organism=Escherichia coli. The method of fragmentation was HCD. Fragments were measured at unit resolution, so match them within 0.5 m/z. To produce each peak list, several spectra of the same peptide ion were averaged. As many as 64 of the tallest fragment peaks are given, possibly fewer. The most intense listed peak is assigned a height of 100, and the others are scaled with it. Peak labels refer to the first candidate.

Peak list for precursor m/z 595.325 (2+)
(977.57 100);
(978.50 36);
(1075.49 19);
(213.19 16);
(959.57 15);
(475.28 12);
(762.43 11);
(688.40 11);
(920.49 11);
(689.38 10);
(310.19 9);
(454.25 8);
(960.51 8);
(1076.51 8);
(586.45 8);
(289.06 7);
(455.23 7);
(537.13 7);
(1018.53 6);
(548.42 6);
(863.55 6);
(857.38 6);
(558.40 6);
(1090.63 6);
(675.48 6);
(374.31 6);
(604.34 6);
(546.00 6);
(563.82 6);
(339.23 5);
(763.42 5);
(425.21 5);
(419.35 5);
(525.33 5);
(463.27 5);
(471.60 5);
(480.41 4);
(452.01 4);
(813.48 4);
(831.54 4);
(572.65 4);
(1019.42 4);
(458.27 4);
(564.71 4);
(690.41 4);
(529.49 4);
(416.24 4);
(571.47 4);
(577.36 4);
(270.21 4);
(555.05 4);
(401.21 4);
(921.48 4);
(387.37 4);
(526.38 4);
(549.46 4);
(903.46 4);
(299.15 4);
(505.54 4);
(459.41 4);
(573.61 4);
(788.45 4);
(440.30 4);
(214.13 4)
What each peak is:
374.31: y3 +NLK
475.28: y4 +T
604.34: y5 +E
675.48: y6 +A
762.43: y7 +S
863.55: y8 +T
920.49: y9 +G
977.57: y10 +G
1090.63: y11 +I
213.19: b2 +VI
270.21: b3 +G
458.27: y4-NH3
903.46: y9-NH3
959.57: y10-H2O
310.19: b4-NH3
558.40: a7
788.45: a9
763.42: y7 M+1
921.48: y9 M+1
978.50: y10 M+1
Proposed peptides:
  VIGGTSAETNLK: firm
Calculated monoisotopic mass: 1188.6350 Da
Intensity explained: 53%
Residues the ladder does not order: N10-K12